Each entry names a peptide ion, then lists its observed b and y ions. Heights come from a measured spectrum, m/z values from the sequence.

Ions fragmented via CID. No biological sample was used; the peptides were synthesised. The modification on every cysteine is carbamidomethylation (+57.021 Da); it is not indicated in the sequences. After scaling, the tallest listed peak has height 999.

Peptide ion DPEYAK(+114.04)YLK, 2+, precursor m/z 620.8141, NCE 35
mz:213.087 ab:20 b2
mz:260.197 ab:20 y2
mz:342.130 ab:100 b3
mz:423.260 ab:80 y3
mz:505.193 ab:100 b4
mz:514.774 ab:20 y7²⁺
mz:563.301 ab:999 y8²⁺
mz:576.230 ab:60 b5
mz:665.398 ab:100 y4
mz:736.435 ab:210 y5
mz:818.368 ab:40 b6
mz:899.499 ab:160 y6
mz:981.431 ab:20 b7
mz:1028.541 ab:40 y7
mz:1094.515 ab:70 b8

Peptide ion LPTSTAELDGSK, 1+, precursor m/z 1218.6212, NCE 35
mz:406.193 ab:10 y4
mz:500.271 ab:30 b5
mz:519.277 ab:150 y5
mz:571.309 ab:50 b6
mz:648.320 ab:150 y6
mz:700.351 ab:320 b7
mz:719.357 ab:140 y7
mz:813.435 ab:170 b8
mz:820.405 ab:130 y8
mz:907.437 ab:320 y9
mz:928.462 ab:999 b9
mz:985.484 ab:70 b10
mz:1008.484 ab:270 y10
mz:1072.516 ab:210 b11
mz:1105.537 ab:220 y11

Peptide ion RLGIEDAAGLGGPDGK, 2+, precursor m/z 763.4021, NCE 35
mz:270.192 ab:94 b2
mz:319.161 ab:19 y3
mz:327.214 ab:75 b3
mz:413.725 ab:38 b8²⁺
mz:416.214 ab:207 y4
mz:440.298 ab:75 b4
mz:442.235 ab:38 b9²⁺
mz:473.235 ab:226 y5
mz:498.777 ab:38 b10²⁺
mz:527.288 ab:38 b11²⁺
mz:530.257 ab:528 y6
mz:543.757 ab:19 y12²⁺
mz:555.799 ab:19 b12²⁺
mz:569.341 ab:226 b5
mz:600.299 ab:57 y13²⁺
mz:604.325 ab:57 b13²⁺
mz:628.810 ab:38 y14²⁺
mz:643.341 ab:207 y7
mz:661.839 ab:19 b14²⁺
mz:684.367 ab:999 b6
mz:685.352 ab:396 y15²⁺
mz:690.349 ab:94 b15²⁺
mz:700.362 ab:584 y8
mz:755.405 ab:641 b7
mz:771.400 ab:75 y9
mz:826.442 ab:358 b8
mz:842.437 ab:811 y10
mz:883.463 ab:264 b9
mz:957.464 ab:207 y11
mz:996.547 ab:773 b10
mz:1053.569 ab:415 b11
mz:1086.506 ab:57 y12
mz:1110.590 ab:490 b12
mz:1256.612 ab:57 y14
mz:1322.670 ab:867 b14
mz:1369.696 ab:38 y15
mz:1379.691 ab:170 b15

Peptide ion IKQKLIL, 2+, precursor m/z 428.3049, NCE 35
mz:132.102 ab:50 y1
mz:242.186 ab:190 b2
mz:243.686 ab:40 y4²⁺
mz:245.186 ab:80 y2
mz:306.216 ab:30 b5²⁺
mz:358.270 ab:20 y3
mz:362.758 ab:999 b6²⁺
mz:370.245 ab:160 b3
mz:371.763 ab:350 y6²⁺
mz:486.365 ab:80 y4
mz:498.340 ab:60 b4
mz:611.424 ab:200 b5
mz:614.424 ab:619 y5
mz:724.508 ab:170 b6
mz:742.519 ab:70 y6

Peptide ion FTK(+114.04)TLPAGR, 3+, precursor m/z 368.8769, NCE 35
mz:175.119 ab:10 y1
mz:200.619 ab:959 y4²⁺
mz:232.140 ab:60 y2
mz:249.123 ab:10 b2
mz:257.161 ab:30 y5²⁺
mz:303.178 ab:160 y3
mz:353.200 ab:819 b5²⁺
mz:400.230 ab:999 y4
mz:401.727 ab:230 b6²⁺
mz:428.754 ab:30 y7²⁺
mz:437.245 ab:30 b7²⁺
mz:465.756 ab:40 b8²⁺
mz:491.261 ab:10 b3
mz:513.314 ab:20 y5
mz:592.309 ab:20 b4
mz:705.393 ab:280 b5

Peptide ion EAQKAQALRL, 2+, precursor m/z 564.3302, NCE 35
mz:288.203 ab:238 y2
mz:329.146 ab:95 b3
mz:400.261 ab:190 y7²⁺
mz:401.287 ab:143 y3
mz:464.290 ab:143 y8²⁺
mz:472.324 ab:285 y4
mz:498.783 ab:619 b9²⁺
mz:499.809 ab:476 y9²⁺
mz:528.278 ab:143 b5
mz:600.383 ab:523 y5
mz:671.420 ab:999 y6
mz:799.515 ab:333 y7

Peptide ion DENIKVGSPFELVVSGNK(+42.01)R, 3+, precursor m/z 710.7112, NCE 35
mz:245.077 ab:30 b2
mz:300.653 ab:10 b5²⁺
mz:302.164 ab:10 y5²⁺
mz:345.224 ab:20 y2
mz:351.698 ab:20 y6²⁺
mz:359.120 ab:30 b3
mz:401.233 ab:30 y7²⁺
mz:457.775 ab:20 y8²⁺
mz:459.267 ab:160 y3
mz:470.740 ab:20 b9²⁺
mz:472.204 ab:90 b4
mz:516.289 ab:999 y4
mz:522.296 ab:20 y9²⁺
mz:544.275 ab:20 b10²⁺
mz:595.830 ab:40 y10²⁺
mz:600.299 ab:80 b5
mz:603.321 ab:569 y5
mz:608.796 ab:160 b11²⁺
mz:644.356 ab:80 y11²⁺
mz:665.338 ab:330 b12²⁺
mz:687.872 ab:60 y12²⁺
mz:699.367 ab:240 b6
mz:702.389 ab:639 y6
mz:714.872 ab:100 b13²⁺
mz:716.383 ab:20 y13²⁺
mz:756.389 ab:70 b7
mz:764.406 ab:569 b14²⁺
mz:765.917 ab:250 y14²⁺
mz:801.458 ab:120 y7
mz:807.922 ab:949 b15²⁺
mz:836.433 ab:90 b16²⁺
mz:843.421 ab:80 b8
mz:886.507 ab:50 y16²⁺
mz:893.455 ab:90 b17²⁺
mz:914.542 ab:30 y8
mz:943.528 ab:90 y17²⁺
mz:978.507 ab:90 b18²⁺
mz:1087.542 ab:20 b10
mz:1216.584 ab:30 b11
mz:1287.706 ab:10 y11
mz:1329.668 ab:30 b12
mz:1428.737 ab:20 b13

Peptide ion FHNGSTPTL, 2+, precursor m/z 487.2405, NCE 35
mz:233.150 ab:90 y2
mz:285.135 ab:120 b2
mz:330.202 ab:999 y3
mz:371.169 ab:60 b7²⁺
mz:399.178 ab:130 b3
mz:413.706 ab:230 y8²⁺
mz:421.693 ab:729 b8²⁺
mz:431.250 ab:190 y4
mz:456.199 ab:100 b4
mz:543.231 ab:150 b5
mz:644.279 ab:839 b6
mz:689.346 ab:60 y7
mz:741.331 ab:50 b7
mz:842.379 ab:300 b8

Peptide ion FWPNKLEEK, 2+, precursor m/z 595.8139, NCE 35
mz:276.155 ab:30 y2
mz:334.155 ab:230 b2
mz:429.240 ab:150 y7²⁺
mz:518.282 ab:20 y4
mz:522.280 ab:50 y8²⁺
mz:522.761 ab:10 b8²⁺
mz:646.377 ab:10 y5
mz:760.420 ab:30 y6
mz:857.473 ab:999 y7
mz:915.472 ab:80 b7
mz:1044.515 ab:20 b8

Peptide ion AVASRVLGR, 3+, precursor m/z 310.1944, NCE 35
mz:171.113 ab:110 b2
mz:344.217 ab:30 y6²⁺
mz:379.735 ab:999 y7²⁺
mz:429.269 ab:20 y8²⁺

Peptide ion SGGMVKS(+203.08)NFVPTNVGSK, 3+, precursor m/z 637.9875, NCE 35
mz:351.693 ab:50 y7²⁺
mz:504.278 ab:70 y5
mz:556.258 ab:20 b9²⁺
mz:605.325 ab:60 y6
mz:702.378 ab:380 y7
mz:704.842 ab:30 b12²⁺
mz:790.420 ab:20 y13²⁺
mz:801.446 ab:20 y8
mz:855.940 ab:999 y14²⁺
mz:1210.577 ab:10 b10

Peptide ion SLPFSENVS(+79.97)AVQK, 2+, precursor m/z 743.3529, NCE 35
mz:275.171 ab:310 y2
mz:298.176 ab:90 b3
mz:356.175 ab:50 y6²⁺
mz:374.240 ab:310 y3
mz:413.197 ab:200 y7²⁺
mz:445.277 ab:470 y4
mz:477.718 ab:40 y8²⁺
mz:532.277 ab:999 b5
mz:594.768 ab:579 y10²⁺
mz:612.275 ab:120 y5
mz:643.295 ab:360 y11²⁺
mz:661.319 ab:170 b6
mz:699.837 ab:509 y12²⁺
mz:711.344 ab:609 y6
mz:775.362 ab:50 b7
mz:825.387 ab:80 y7
mz:874.430 ab:310 b8
mz:954.429 ab:180 y8
mz:1041.461 ab:80 y9
mz:1112.466 ab:90 b10
mz:1188.530 ab:80 y10
mz:1211.534 ab:120 b11
mz:1339.593 ab:150 b12
mz:1398.667 ab:30 y12